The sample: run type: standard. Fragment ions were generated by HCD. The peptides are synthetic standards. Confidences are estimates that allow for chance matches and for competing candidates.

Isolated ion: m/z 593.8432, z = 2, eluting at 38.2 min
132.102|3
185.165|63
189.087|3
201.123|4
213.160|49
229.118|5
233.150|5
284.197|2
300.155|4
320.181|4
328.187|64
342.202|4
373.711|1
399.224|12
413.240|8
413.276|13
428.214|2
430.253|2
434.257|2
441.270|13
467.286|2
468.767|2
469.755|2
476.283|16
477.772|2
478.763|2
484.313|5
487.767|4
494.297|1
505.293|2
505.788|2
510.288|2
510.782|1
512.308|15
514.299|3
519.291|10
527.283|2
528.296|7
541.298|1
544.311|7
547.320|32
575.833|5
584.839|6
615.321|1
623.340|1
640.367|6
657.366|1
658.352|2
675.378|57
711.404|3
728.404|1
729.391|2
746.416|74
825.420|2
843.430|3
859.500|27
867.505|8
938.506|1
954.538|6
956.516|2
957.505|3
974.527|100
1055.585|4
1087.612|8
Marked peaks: 132.10 y1, 233.15 y2, 320.18 y3, 476.28 y4, 547.32 y5, 675.38 y6, 746.42 y7, 373.71 y7^2, 859.50 y8, 430.25 y8^2, 974.53 y9, 487.77 y9^2, 1087.61 y10, 544.31 y10^2, 213.16 b2, 328.19 b3, 441.27 b4, 512.31 b5, 640.37 b6, 711.40 b7, 867.51 b8, 434.26 b8^2, 954.54 b9, 477.77 b9^2, 1055.59 b10, 528.30 b10^2, 657.37 y6-H2O, 658.35 y6-NH3, 728.40 y7-H2O, 729.39 y7-NH3, 956.52 y9-H2O, 957.51 y9-NH3, 478.76 y9-H2O^2, 494.30 b5-H2O, 623.34 b6-NH3, 468.77 b9-H2O^2, 519.29 b10-H2O^2, 185.17 a2, 413.28 a4, 484.31 a5, 584.84 precursor-H2O^2, 189.09 int(ST), 201.12 int(LD-CO), 229.12 int(LD), 300.16 int(DLA), 342.20 int(LDL), 413.24 int(LDLA), 428.21 int(DLAQ)
Candidate peptides:
* VLDLAQARSTL - 0.99
Chemical formula: C51H91N15O17; Calculated mass: 1185.6717 Da; Matched intensity: 94%; Bond coverage: 10 of 10; Residues whose order the peaks leave open: none